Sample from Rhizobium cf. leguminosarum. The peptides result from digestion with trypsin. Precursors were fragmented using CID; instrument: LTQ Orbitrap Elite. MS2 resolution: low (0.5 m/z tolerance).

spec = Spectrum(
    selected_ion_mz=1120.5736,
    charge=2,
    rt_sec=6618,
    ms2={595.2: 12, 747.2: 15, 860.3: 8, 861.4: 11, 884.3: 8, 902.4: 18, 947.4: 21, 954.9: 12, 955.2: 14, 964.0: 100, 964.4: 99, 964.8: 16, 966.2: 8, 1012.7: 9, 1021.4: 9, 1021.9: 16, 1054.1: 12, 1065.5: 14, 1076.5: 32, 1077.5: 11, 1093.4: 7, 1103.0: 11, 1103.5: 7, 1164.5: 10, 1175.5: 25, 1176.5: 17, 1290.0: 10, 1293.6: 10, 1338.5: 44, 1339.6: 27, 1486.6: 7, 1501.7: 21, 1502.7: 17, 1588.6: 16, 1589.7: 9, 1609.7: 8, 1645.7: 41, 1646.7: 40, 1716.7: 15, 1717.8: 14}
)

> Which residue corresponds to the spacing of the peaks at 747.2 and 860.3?
Gap 113.1: leucine or isoleucine (L/I), residue mass 113.1.

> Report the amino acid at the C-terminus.
Lysine (K)

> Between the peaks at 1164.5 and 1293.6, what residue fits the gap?
Measured gap 129.1 versus residue mass 129.0: a match to glutamate (E).

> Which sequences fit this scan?
VVDPLAGSYYVESLTAELADK [99%]

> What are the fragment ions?
747.2 (y_7); 860.3 (y_8); 947.4 (y_9); 1076.5 (y_10); 1175.5 (y_11); 1338.5 (y_12); 1501.7 (y_13); 1588.6 (y_14); 1645.7 (y_15); 1716.7 (y_16); 964.0 (y_18++); 1021.9 (y_19++); 595.2 (b_6); 902.4 (b_9); 1065.5 (b_10); 1164.5 (b_11); 1293.6 (b_12); 954.9 (y_18-H2O++); 884.3 (b_9-H2O); 1077.5 (y_10 M+1); 1176.5 (y_11 M+1); 1339.6 (y_12 M+1); 1502.7 (y_13 M+1); 1589.7 (y_14 M+1); 1646.7 (y_15 M+1); 1717.8 (y_16 M+1)